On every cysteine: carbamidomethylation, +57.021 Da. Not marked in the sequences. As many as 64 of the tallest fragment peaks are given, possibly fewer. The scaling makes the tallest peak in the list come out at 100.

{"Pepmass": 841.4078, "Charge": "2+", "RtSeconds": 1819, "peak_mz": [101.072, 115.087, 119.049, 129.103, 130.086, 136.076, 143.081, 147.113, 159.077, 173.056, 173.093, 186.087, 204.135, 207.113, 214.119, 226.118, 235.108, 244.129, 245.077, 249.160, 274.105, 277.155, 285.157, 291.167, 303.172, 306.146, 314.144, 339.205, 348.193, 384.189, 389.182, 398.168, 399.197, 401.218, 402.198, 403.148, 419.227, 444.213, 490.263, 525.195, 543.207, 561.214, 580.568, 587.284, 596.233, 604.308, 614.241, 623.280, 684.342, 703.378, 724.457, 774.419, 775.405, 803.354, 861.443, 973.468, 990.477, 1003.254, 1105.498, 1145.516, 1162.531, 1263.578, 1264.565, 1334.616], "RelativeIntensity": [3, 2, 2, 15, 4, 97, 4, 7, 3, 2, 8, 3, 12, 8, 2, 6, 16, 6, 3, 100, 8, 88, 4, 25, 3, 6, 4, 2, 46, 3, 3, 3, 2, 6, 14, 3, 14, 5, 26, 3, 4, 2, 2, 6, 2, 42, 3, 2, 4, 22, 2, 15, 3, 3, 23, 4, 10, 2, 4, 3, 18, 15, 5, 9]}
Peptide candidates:
1. LYAATGDESAVNAQSGK (0.99)
Modified residues: none
Formula: C70H112N20O28
Theoretical neutral mass: 1680.7955 Da
Explained intensity: 93%
Backbone bonds with an ion: 15 of 16
From protein: FecR protein domain-containing protein (HMPREF9195_01861, A0AA87TEE5)
Protein positions: 279-295
Fragment annotation: [(101.072, "Imm-Q"), (115.087, "internal AA-CO"), (129.103, "y(1)-H2O"), (130.086, "y(1)-NH3"), (136.076, "Imm-Y"), (143.081, "internal AA"), (147.113, "y(1)"), (159.077, "internal TG"), (173.056, "internal GD"), (173.093, "internal AT"), (186.087, "internal NA"), (204.135, "y(2)"), (207.113, "internal YA-CO"), (214.119, "internal VN"), (226.118, "internal AAT-H2O"), (235.108, "internal YA"), (244.129, "internal AAT"), (245.077, "internal DE"), (249.160, "a(2)"), (274.105, "internal TGD"), (277.155, "b(2)"), (285.157, "internal AVN"), (291.167, "y(3)"), (306.146, "internal YAA"), (314.144, "internal NAQ"), (348.193, "b(3)"), (401.218, "b(4)-H2O"), (402.198, "y(4)-NH3"), (403.148, "internal TGDE"), (419.227, "b(4)"), (490.263, "y(5)"), (587.284, "y(6)-NH3"), (604.308, "y(6)"), (623.280, "y(13)-H2O 2+"), (703.378, "y(7)"), (774.419, "y(8)"), (803.354, "b(8)-H2O"), (861.443, "y(9)"), (973.468, "y(10)-NH3"), (990.477, "y(10)"), (1105.498, "y(11)"), (1145.516, "y(12)-NH3"), (1162.531, "y(12)"), (1263.578, "b(13)"), (1334.616, "y(14)")]

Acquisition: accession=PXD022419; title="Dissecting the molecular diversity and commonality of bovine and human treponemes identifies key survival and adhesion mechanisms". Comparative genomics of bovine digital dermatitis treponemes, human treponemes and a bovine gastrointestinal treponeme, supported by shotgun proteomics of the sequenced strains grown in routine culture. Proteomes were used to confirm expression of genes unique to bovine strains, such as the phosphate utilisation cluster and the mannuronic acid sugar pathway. Sample details: material: cell pellet. Enzymatic digestion was performed using trypsin. Acquisition instrument: Q Exactive.